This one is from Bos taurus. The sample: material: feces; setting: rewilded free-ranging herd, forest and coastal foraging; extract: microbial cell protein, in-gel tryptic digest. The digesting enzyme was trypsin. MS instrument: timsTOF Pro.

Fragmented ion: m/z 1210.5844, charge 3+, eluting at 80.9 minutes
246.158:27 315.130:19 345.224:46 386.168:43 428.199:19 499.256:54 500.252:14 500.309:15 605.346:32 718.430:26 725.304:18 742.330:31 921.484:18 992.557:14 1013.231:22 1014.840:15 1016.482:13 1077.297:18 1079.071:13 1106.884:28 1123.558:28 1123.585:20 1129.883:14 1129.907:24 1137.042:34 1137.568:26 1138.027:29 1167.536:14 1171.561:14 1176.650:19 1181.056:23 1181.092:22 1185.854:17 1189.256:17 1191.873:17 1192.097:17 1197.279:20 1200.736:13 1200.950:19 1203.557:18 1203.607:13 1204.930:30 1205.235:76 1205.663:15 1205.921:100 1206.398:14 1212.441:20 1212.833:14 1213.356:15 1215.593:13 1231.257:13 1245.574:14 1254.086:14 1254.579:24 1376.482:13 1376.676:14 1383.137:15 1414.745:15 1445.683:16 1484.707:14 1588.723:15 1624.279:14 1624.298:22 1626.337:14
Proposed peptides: {"NEAAINEIM[+15.9949]EDLDTNVDKQLSFEEFIM[+15.9949]LVAR": "90%"}
Modified residues: oxidation on M9 and oxidation on M27
Formula: C156H249N39O56S2
Intensity explained: 36%
Bonds covered: 13 of 30
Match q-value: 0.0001
Protein match: Protein S100-A9 (S100A9, P28783)
Organism: Bos taurus
Observed mass: 3628.731 Da
Order not shown by the fragments: N1-A3, N6-E7, I8-V16, D17-K18, Q19-L20, S21-F22, M27-L28, A30-R31
Peak annotations: y2 (246.158), b3 (315.130), y3 (345.224), b4 (386.168), b5 (499.256), y5 (605.346), y6 (718.430), b7-17 (725.304), b7 (742.330), y15^2+ (921.484), b18^2+ (1016.482), y9 (1123.585), b20^2+ (1137.042), b21-18^2+ (1171.561), precursor-64^3+ (1189.256), precursor-17^3+ (1204.930), b22-17^2+ (1245.574), b22^2+ (1254.086), b22^2+ 13C (1254.579), b24^2+ (1383.137)